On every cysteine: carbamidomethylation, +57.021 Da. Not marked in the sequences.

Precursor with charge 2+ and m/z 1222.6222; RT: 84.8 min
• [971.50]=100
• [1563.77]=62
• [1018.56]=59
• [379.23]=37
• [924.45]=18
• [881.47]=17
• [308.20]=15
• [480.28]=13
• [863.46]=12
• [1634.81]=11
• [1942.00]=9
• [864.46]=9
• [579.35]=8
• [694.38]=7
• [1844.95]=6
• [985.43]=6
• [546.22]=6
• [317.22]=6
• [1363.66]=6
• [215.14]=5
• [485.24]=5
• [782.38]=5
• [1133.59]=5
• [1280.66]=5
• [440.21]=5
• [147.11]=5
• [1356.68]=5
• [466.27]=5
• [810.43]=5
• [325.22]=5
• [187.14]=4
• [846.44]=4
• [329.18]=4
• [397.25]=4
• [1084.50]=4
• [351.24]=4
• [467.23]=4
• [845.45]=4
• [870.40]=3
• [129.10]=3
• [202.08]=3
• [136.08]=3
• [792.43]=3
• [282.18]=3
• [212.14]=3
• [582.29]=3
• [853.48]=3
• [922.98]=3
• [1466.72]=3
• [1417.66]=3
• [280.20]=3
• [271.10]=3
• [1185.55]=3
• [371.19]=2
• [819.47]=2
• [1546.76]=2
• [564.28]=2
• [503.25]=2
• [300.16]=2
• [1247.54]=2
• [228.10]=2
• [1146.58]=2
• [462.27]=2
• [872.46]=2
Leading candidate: TLNSSPPLAPGEFDPNIDVYGIK (99%)
Chemical formula: C111H170N26O36 | Measured neutral mass: 2443.230 Da
Marked peaks:
• [971.50]=100 y18++
• [1563.77]=62 y14
• [1018.56]=59 y9
• [379.23]=37 internal PPLA
• [924.45]=18 n/a
• [881.47]=17 b9
• [308.20]=15 internal PPL
• [480.28]=13 y4
• [863.46]=12 b9-H2O
• [1634.81]=11 y15
• [1942.00]=9 y18
• [864.46]=9 b9-NH3
• [579.35]=8 y5
• [694.38]=7 y6
• [1844.95]=6 y17
• [985.43]=6 n/a
• [546.22]=6 internal PGEFD
• [317.22]=6 y3
• [1363.66]=6 n/a
• [215.14]=5 b2
• [485.24]=5 b5-H2O
• [782.38]=5 y14++
• [1133.59]=5 y10
• [1280.66]=5 y11
• [440.21]=5 internal DPNI
• [147.11]=5 y1
• [1356.68]=5 n/a
• [466.27]=5 n/a
• [810.43]=5 b8
• [325.22]=5 n/a
• [187.14]=4 a2
• [846.44]=4 n/a
• [329.18]=4 b3
• [397.25]=4 n/a
• [1084.50]=4 n/a
• [351.24]=4 n/a
• [467.23]=4 n/a
• [845.45]=4 n/a
• [870.40]=3 n/a
• [129.10]=3 y1-H2O
• [202.08]=3 internal NS
• [136.08]=3 imm. Y
• [792.43]=3 b8-H2O
• [282.18]=3 internal PLA
• [212.14]=3 n/a
• [582.29]=3 b6-H2O
• [853.48]=3 a9
• [922.98]=3 y17++
• [1466.72]=3 y13
• [1417.66]=3 n/a
• [280.20]=3 n/a
• [271.10]=3 n/a
• [1185.55]=3 n/a
• [371.19]=2 n/a
• [819.47]=2 n/a
• [1546.76]=2 n/a
• [564.28]=2 n/a
• [503.25]=2 b5
• [300.16]=2 n/a
• [1247.54]=2 n/a
• [228.10]=2 n/a
• [1146.58]=2 b12-H2O
• [462.27]=2 y4-H2O
• [872.46]=2 n/a

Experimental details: Sample species: Homo sapiens. The sample: material: bladder tissue; method: LC-MS/MS, Q Exactive HF. Note that fragmentation was by HCD.